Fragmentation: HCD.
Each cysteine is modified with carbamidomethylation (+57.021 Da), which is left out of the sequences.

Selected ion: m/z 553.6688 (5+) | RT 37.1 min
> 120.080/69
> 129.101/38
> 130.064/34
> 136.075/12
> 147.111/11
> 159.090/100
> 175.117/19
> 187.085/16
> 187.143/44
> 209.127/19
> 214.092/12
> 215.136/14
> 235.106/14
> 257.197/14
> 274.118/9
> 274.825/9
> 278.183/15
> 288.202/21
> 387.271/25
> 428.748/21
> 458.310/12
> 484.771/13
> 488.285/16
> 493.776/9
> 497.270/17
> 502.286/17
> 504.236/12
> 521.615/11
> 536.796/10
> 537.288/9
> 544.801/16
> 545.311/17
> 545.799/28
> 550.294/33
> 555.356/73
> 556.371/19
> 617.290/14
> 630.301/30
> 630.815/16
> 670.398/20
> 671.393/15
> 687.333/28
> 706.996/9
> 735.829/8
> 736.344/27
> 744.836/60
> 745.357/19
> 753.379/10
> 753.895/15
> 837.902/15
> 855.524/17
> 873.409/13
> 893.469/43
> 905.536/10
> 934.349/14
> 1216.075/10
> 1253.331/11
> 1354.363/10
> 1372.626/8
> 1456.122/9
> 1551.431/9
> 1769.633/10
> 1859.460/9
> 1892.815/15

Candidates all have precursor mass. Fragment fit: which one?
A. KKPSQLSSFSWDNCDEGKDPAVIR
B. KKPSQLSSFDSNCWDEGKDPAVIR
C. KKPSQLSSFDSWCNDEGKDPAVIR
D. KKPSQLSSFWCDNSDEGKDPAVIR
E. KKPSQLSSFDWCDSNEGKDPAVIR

The answer is A. The b and y ion matches total 17 for A, 12 for B, 13 for C, 12 for D and 11 for E.

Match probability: 99%
Fragment assignments:
imm(F)	120.080
b2^2	129.101
imm(W)	159.090
y1	175.117
int(SF)	235.106
b2	257.197
int(SW)	274.118
y5^2	278.183
y2	288.202
y3	387.271
b8^2	428.748
y4	458.310
b9-17^2	493.776
b9^2	502.286
b10-18^2	536.796
b10-17^2	537.288
b10^2	545.799
y10^2	550.294
y5	555.356
y11^2	630.301
y6	670.398
y12^2	687.333
y13-18^2	735.829
y13^2	744.836
b13^2	753.379
b16-17	1892.815